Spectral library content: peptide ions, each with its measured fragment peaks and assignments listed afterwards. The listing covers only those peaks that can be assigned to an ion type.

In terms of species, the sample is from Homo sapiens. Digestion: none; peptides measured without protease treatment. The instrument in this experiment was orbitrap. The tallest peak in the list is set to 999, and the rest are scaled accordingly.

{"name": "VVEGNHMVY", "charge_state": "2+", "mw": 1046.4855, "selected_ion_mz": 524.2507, "peak_list": [[87.056, 50, "imm(N)"], [102.055, 69, "imm(E)"], [104.053, 69, "imm(M)"], [110.071, 249, "imm(H)"], [136.076, 527, "imm(Y)"], [171.149, 999, "a2"], [182.081, 389, "y1"], [199.144, 270, "b2"], [309.130, 67, "int GNH"], [438.174, 127, "int EGNH"], [440.169, 68, "int GNHM"], [636.310, 98, "b6"], [767.350, 167, "b7"], [831.339, 108, "y7-H2O"], [849.352, 153, "y7"], [866.421, 44, "b8"]]}
Confidence: near certain, 99%